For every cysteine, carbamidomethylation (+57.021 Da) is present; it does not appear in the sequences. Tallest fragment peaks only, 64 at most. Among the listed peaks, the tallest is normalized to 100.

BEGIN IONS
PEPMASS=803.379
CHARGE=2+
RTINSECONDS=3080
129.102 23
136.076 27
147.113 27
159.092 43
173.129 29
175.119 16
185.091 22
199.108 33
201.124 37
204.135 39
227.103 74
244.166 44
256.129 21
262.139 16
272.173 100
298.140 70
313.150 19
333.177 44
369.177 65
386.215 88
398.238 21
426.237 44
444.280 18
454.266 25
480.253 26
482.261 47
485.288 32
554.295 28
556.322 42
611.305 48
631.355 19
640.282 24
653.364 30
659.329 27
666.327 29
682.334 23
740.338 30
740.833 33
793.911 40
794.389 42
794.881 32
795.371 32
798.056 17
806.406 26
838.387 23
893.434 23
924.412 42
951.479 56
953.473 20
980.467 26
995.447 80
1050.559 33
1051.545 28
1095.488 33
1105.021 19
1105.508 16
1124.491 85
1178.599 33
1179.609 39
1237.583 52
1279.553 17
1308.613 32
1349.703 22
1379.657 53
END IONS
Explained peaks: 147.11 (y1), 204.14 (y2), 333.18 (y3), 666.33 (y5), 795.37 (y6), 924.41 (y7), 995.45 (y8), 1124.49 (y9), 1237.58 (y10), 1308.61 (y11), 1379.66 (y12), 227.10 (b2), 298.14 (b3), 369.18 (b4), 482.26 (b5), 611.31 (b6), 129.10 (y1-H2O), 199.11 (a2), 454.27 (a5), 159.09 (imm. W)
Sequences that fit:
1. PEAALEAEEWFEGK (99%)
PTMs: none
Elemental formula: C73H104N16O25
Calculated mass: 1604.7359 Da
Share of listed intensity explained: 41%
Species: Homo sapiens

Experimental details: Sample: Homo sapiens. Peptide fragmentation: HCD.